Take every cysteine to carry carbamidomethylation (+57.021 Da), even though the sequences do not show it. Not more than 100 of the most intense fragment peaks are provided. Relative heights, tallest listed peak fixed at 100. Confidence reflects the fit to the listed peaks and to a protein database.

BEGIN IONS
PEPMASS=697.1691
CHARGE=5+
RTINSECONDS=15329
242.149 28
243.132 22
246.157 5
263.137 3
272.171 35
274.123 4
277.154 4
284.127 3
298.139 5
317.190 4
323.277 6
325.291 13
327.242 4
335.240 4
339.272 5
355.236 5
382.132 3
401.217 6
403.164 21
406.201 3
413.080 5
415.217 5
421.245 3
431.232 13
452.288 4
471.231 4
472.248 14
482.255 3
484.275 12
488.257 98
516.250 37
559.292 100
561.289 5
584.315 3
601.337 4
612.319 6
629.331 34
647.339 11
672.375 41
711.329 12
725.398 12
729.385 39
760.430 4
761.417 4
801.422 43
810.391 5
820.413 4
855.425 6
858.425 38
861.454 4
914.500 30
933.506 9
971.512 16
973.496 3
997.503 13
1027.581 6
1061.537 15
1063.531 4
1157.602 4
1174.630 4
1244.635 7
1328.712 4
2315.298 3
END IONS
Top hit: ICELLPEAAINDVYLAPLLQCLIEGLSAEPR selected as M+1 (90%)
Mods: only the fixed ones
Formula: C155H254N38O48S2
Intensity explained: 58%
Species: Homo sapiens
Measured neutral mass: 3480.809 Da (M+1 peak)
Ions assigned: {"internal LQ": 242.149, "internal EL": 243.132, "internal VY": 263.137, "y2": 272.171, "b2": 274.123, "internal YL": 277.154, "internal PEA": 298.139, "internal LLQ": 355.236, "y3": 401.217, "b3": 403.164, "internal PLLQ": 452.288, "y4": 472.248, "b4": 516.250, "y5": 559.292, "a5": 601.337, "internal PLLQC": 612.319, "b5": 629.331, "y6": 672.375, "internal PLLQCL": 725.398, "y7": 729.385, "b7": 855.425, "y8": 858.425, "y9": 971.512, "b9": 997.503, "y11": 1244.635}

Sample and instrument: The specimen is from Homo sapiens. Recorded for this sample: material: cell line; strain: OVKATE. The protease used was trypsin. MS2 fragmentation method: HCD.